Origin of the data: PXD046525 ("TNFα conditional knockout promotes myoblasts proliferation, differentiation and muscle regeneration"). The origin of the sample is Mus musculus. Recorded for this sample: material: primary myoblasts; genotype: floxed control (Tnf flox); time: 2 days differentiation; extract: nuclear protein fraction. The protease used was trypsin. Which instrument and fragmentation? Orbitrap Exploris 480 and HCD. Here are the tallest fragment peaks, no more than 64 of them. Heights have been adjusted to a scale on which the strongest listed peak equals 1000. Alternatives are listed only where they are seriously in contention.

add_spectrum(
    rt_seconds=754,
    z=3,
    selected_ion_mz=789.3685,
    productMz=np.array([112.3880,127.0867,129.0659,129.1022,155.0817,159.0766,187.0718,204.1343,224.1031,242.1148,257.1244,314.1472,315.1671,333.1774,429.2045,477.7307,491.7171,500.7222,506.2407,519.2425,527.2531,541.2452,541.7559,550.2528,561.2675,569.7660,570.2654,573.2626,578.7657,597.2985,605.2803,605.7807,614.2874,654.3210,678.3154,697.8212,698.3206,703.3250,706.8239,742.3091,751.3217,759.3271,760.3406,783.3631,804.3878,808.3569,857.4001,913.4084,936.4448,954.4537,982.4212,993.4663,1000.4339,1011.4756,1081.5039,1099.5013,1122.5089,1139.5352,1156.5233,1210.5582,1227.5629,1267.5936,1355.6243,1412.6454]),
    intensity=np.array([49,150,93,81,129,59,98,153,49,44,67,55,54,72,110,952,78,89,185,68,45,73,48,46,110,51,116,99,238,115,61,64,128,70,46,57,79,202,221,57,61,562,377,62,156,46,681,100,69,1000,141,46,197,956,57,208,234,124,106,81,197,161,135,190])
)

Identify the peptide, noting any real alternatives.
- GESGNKGEPGSVGAQGPPGPSGEEGK (very strong)

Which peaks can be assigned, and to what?
204.1343  y(2)
333.1774  y(3)
519.2425  y(5)
703.3250  y(7)
760.3406  y(8)
857.4001  y(9)
429.2045  y(9)(2+)
954.4537  y(10)
477.7307  y(10)(2+)
1011.4756  y(11)
506.2407  y(11)(2+)
1139.5352  y(12)
570.2654  y(12)(2+)
1267.5936  y(14)
804.3878  y(18)(2+)
187.0718  b(2)
573.2626  b(6)
759.3271  b(8)
913.4084  b(10)
1000.4339  b(11)
500.7222  b(11)(2+)
1099.5013  b(12)
550.2528  b(12)(2+)
1156.5233  b(13)
578.7657  b(13)(2+)
1227.5629  b(14)
614.2874  b(14)(2+)
1355.6243  b(15)
678.3154  b(15)(2+)
1412.6454  b(16)
706.8239  b(16)(2+)
129.1022  y(1)-H2O
315.1671  y(3)-H2O
936.4448  y(10)-H2O
993.4663  y(11)-H2O
1122.5089  y(12)-NH3
561.2675  y(12)-H2O(2+)
982.4212  b(11)-H2O
491.7171  b(11)-H2O(2+)
541.2452  b(12)-H2O(2+)
569.7660  b(13)-H2O(2+)
605.2803  b(14)-H2O(2+)
697.8212  b(16)-H2O(2+)
159.0766  a(2)
783.3631  precursor-H2O(3+)
127.0867  PG-CO internal
129.0659  GA internal
155.0817  PG internal
224.1031  PGS-H2O internal
242.1148  PGS internal
257.1244  GAQ internal
314.1472  GAQG internal
605.7807  b(14)-H2O(2+) iso1
698.3206  b(16)-H2O(2+) iso1

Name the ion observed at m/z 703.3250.
m/z 703.3250 is assigned as y(7), that is, the last 7 residues (PSGEEGK), charge 1+.

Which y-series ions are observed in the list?
y2, y3, y5, y7, y8, y9, y10, y11, y12, y14 and y18.